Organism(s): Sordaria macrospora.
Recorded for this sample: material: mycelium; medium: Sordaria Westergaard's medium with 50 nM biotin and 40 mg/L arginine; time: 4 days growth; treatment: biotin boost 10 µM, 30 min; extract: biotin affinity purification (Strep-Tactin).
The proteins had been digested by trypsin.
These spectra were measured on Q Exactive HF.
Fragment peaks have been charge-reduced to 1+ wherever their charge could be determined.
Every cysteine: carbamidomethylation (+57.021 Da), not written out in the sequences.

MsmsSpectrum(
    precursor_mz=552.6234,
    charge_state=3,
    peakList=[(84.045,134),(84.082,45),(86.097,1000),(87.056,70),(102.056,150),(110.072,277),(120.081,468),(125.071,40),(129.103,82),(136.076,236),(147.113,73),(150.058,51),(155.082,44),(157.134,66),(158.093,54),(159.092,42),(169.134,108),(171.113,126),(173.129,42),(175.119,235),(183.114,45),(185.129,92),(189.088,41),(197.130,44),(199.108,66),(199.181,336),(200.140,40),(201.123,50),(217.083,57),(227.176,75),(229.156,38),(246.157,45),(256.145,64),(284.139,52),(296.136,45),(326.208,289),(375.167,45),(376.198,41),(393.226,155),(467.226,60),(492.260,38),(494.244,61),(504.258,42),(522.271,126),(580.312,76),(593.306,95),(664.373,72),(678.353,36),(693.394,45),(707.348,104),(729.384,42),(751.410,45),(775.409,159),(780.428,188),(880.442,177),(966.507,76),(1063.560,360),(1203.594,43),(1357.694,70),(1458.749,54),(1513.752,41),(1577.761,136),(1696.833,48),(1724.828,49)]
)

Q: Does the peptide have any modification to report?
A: No, none.

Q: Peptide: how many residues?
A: 14 amino acid residues.

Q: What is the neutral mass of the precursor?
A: Computed: 1654.848 Da. Method: (m/z − 1.00728) × 3.

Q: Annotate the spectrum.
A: 175.12 [y1], 467.23 [y3], 580.31 [y4], 693.39 [y5], 780.43 [y6], 966.51 [y7], 1063.56 [y8], 729.38 [y12++], 199.11 [b2], 593.31 [b6], 158.09 [y1-NH3], 171.11 [a2], 169.13 [internal-PV-CO], 173.13 [internal-SI-CO], 183.11 [internal-SI-H2O], 197.13 [internal-PV], 199.18 [internal-II-CO], 201.12 [internal-SI], 227.18 [internal-II], 256.15 [internal-PW-CO], 284.14 [internal-PW], 296.14 [internal-GTH], 492.26 [internal-PVGTH], 84.05 [imm(E-H2O)], 86.10 [imm(L/I)], 102.06 [imm(E)], 110.07 [imm(H)], 136.08 [imm(Y)], 159.09 [imm(W)]

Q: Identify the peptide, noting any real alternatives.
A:
  TPVGTHPWSIIYER (99%)

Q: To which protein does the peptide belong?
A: Tryptophan synthase beta chain-like PALP domain-containing protein (SMACR_03112, A0A8S8ZWL8), residues 286 to 299.

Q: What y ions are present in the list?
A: y1, y3, y4, y5, y6, y7, y8 and y12.

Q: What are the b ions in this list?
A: b2 and b6.

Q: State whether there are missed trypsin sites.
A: There are none.